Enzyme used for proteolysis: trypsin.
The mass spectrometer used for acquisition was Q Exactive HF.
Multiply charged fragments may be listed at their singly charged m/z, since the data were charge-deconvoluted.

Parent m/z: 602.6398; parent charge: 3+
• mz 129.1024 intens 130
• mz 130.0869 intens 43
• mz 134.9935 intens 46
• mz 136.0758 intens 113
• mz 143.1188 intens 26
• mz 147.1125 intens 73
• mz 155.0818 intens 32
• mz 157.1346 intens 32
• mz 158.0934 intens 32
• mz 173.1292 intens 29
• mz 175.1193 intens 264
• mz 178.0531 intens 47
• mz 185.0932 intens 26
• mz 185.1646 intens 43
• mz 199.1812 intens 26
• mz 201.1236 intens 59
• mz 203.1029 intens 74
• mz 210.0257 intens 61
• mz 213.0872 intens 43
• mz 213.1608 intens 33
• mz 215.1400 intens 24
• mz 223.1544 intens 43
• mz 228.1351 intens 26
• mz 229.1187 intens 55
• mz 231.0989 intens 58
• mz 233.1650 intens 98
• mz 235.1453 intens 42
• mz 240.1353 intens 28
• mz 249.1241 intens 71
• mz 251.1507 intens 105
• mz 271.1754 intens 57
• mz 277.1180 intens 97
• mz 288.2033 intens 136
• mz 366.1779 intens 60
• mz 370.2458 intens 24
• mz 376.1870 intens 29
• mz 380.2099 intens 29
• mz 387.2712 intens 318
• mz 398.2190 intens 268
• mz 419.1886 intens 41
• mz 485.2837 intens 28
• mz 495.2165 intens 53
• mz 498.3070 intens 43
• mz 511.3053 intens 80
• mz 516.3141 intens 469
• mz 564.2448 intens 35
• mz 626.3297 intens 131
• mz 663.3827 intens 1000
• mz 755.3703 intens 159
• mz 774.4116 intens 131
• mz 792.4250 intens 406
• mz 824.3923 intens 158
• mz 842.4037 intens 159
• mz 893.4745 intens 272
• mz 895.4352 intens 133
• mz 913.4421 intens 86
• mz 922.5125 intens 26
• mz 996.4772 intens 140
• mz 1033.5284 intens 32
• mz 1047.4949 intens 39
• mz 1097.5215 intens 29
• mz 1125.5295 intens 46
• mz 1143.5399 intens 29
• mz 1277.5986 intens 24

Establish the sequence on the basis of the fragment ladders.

Taking the precursor at m/z 602.6398 with its charge of 3+, we get a neutral mass of 1804.898 Da.

y ladder from the C-terminus, baseline water + proton = 19.018:
y1 175.1193: +156.1015 = R
y2 288.2033: +113.0840 = L/I
y3 387.2712: +99.0679 = V
y4 516.3141: +129.0429 = E
y5 663.3827: +147.0686 = F
y6 792.4250: +129.0423 = E
y7 893.4745: +101.0495 = T
Remainder from the last y ion to MH+: 912.43 = a gap (residues unknown)

The b series goes from the N-terminus, and its starting value is a proton (1.007):
b? 398.2190: +397.2117 = a gap (residues unknown)
b? 511.3053: +113.0863 = L/I
b? 626.3297: +115.0244 = D
b? 755.3703: +129.0406 = E
b? 842.4037: +87.0334 = S
b? 913.4421: +71.0384 = A
b? 1143.5399: +230.0978 = possibly E + T, or M + V (order not shown)

What the steps support is <gap 397.2117>LDESATEFEVLR; they leave the rest open. Leu and Ile weigh the same, so both are written L.

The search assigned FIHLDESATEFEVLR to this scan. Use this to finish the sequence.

FIH accounts for the 397.2117 gap (calc. 397.211).
Calculated mass 1804.900 Da; observed 1804.898 Da.

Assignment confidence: 99%
Assigned peaks:
175.12 y1
288.20 y2
387.27 y3
516.31 y4
663.38 y5
792.43 y6
893.47 y7
398.22 b3
511.31 b4
626.33 b5
755.37 b6
842.40 b7
913.44 b8
1143.54 b10
158.09 y1-NH3
271.18 y2-NH3
370.25 y3-NH3
498.31 y4-H2O
774.41 y6-H2O
1033.53 y9-H2O
1277.60 y11-H2O
380.21 b3-H2O
824.39 b7-H2O
895.44 b8-H2O
996.48 b9-H2O
1125.53 b10-H2O
233.17 a2
185.16 int VL-CO
201.12 int LD-CO
203.10 int TE-CO
213.09 int TE-H2O
213.16 int VL
223.15 int IH-CO
229.12 int LD
231.10 int TE
249.12 int EF-CO
251.15 int IH
277.12 int EF
366.18 int HLD
376.19 int FEV
495.22 int HLDE